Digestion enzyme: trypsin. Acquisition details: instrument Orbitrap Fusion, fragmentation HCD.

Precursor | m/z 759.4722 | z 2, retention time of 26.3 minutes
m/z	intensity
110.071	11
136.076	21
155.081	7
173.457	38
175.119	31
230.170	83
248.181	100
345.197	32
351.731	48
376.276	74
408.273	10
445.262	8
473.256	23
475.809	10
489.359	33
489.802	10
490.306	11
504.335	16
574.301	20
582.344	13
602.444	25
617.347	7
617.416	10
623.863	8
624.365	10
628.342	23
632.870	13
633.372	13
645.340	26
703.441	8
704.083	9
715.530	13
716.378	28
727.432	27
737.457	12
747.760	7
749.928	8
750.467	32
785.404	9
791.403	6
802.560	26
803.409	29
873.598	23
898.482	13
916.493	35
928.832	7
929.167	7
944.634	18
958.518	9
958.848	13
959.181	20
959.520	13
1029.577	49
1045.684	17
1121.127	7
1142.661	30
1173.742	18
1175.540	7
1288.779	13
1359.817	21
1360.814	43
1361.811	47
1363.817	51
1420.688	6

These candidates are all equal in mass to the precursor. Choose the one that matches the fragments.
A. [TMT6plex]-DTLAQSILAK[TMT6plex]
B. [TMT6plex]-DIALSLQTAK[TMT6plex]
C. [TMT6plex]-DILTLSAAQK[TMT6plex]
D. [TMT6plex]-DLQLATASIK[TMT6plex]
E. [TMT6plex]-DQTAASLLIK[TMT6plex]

Best fit: E
b and y ions that find a matching peak: 4 for A, 4 for B, 5 for C, 6 for D and 18 for E.

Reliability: 99%
Marked peaks: 230.170 is intact tag | 345.197 is b_1 | 376.276 is y_1 | 445.262 is a_2 | 473.256 is b_2 | 489.359 is y_2 | 574.301 is b_3 | 602.444 is y_3 | 617.347 is a_4 | 645.340 is b_4 | 715.530 is y_4 | 716.378 is b_5 | 750.467 is precursor-H2O++ | 785.404 is b_6-H2O | 802.560 is y_5 | 803.409 is b_6 | 873.598 is y_6 | 898.482 is b_7-H2O | 916.493 is b_7 | 944.634 is y_7 | 1029.577 is b_8 | 1045.684 is y_8 | 1142.661 is b_9 | 1173.742 is y_9